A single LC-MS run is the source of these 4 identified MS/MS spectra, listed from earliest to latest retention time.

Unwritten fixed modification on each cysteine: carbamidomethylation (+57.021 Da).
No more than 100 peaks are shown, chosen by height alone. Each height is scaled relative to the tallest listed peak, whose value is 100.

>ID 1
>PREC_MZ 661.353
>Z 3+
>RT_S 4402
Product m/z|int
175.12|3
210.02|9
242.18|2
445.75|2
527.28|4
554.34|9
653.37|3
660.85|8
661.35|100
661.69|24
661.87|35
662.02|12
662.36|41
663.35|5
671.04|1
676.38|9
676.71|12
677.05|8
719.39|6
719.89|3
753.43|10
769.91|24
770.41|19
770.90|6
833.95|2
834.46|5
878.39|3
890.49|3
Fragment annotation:
* 554.34 = y5+
* 753.43 = y7+
* 890.49 = y8+
* 445.75 = y8++
* 527.28 = y9++
* 719.39 = y13++
* 769.91 = y14++
* 833.95 = y15++
* 661.35 = precursor+++
* 242.18 = internal LK
* 661.69 = precursor+++ isotope
* 662.02 = precursor+++ 2nd isotope
* 719.89 = y13++ isotope
* 770.41 = y14++ isotope
* 770.90 = y14++ 2nd isotope
Proposed sequence: SDLKTAALEYHAQPRPGK
Confidence: 0.90
Alternative assignments: n/a

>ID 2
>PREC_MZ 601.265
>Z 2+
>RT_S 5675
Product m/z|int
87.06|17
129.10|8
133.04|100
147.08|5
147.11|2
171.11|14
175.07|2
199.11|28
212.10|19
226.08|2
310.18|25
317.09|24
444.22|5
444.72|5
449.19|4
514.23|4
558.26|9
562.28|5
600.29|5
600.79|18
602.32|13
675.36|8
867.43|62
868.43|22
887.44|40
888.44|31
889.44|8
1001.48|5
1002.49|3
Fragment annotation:
* 147.11 = y1+
* 310.18 = y2+
* 867.43 = y7+
* 514.23 = y8++
* 175.07 = b2+
* 129.10 = y1-H2O+
* 317.09 = b3-H2O+
* 147.08 = a2+
* 558.26 = internal PTMLD
* 133.04 = imm. C(cam)
* 868.43 = y7+ isotope
Proposed sequence: SSCPTMLDYK
Confidence: 0.90
Alternative assignments: n/a
Probable second peptide in the scan: TPNPDILCNR (2+), giving b2+ 199.11, y3+ 449.19, y4+ 562.28, y5+ 675.36, y7+ 887.44, y8+ 1001.48

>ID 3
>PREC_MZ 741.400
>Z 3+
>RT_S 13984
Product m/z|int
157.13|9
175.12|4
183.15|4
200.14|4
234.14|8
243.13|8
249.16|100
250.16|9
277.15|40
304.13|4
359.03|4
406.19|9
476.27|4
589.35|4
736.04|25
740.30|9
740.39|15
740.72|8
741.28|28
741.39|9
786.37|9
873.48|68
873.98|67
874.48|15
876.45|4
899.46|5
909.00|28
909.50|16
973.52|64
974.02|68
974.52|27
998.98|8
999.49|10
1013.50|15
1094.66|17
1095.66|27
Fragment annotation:
* 234.14 = y2+
* 476.27 = y4+
* 589.35 = y5+
* 873.48 = y15++
* 909.00 = y16++
* 973.52 = y17++
* 277.15 = b2+
* 406.19 = b3+
* 249.16 = a2+
* 243.13 = internal LE
* 250.16 = a2+ isotope
* 873.98 = y15++ isotope
* 874.48 = y15++ 2nd isotope
* 909.50 = y16++ isotope
* 974.02 = y17++ isotope
* 974.52 = y17++ 2nd isotope
Proposed sequence: YLEAPEYRGWVIGVLLESK
Confidence: 0.90
Alternative assignments: n/a

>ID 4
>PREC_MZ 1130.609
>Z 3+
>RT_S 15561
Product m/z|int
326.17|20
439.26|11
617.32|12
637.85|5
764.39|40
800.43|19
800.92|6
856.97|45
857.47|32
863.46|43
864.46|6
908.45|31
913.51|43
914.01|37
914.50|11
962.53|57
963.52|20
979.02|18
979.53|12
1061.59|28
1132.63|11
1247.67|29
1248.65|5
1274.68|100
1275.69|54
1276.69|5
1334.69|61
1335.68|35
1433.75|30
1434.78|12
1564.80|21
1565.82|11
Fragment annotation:
* 617.32 = y6+
* 764.39 = y7+
* 863.46 = y8+
* 962.53 = y9+
* 1061.59 = y10+
* 1132.63 = y11+
* 1247.67 = y12+
* 1334.69 = y13+
* 1433.75 = y14+
* 1564.80 = y15+
* 908.45 = b9+
* 1274.68 = b13+
* 637.85 = b13++
* 800.43 = b16++
* 856.97 = b17++
* 913.51 = b18++
* 979.02 = b19++
* 326.17 = internal DPL
* 439.26 = internal PDIL
* 800.92 = b16++ isotope
* 857.47 = b17++ isotope
* 864.46 = y8+ isotope
* 914.01 = b18++ isotope
* 914.50 = b18++ 2nd isotope
* 963.52 = y9+ isotope
* 979.53 = b19++ isotope
* 1275.69 = b13+ isotope
* 1276.69 = b13+ 2nd isotope
* 1335.68 = y13+ isotope
Proposed sequence: RLGASPNPDPLGVPDILLMVSDAVVVFDNLAGK
Confidence: 0.90
Alternative assignments: n/a

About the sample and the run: The sample originates from Pseudomonas putida KT2440. Sample conditions: strain: PaW85 (KT2440 isogenic); material: whole cells; genotype: rluA deletion; medium: M9 glucose + casamino acids; time: mid-log phase. Proteins were subjected to digestion with trypsin. The instrument used was LTQ Orbitrap XL.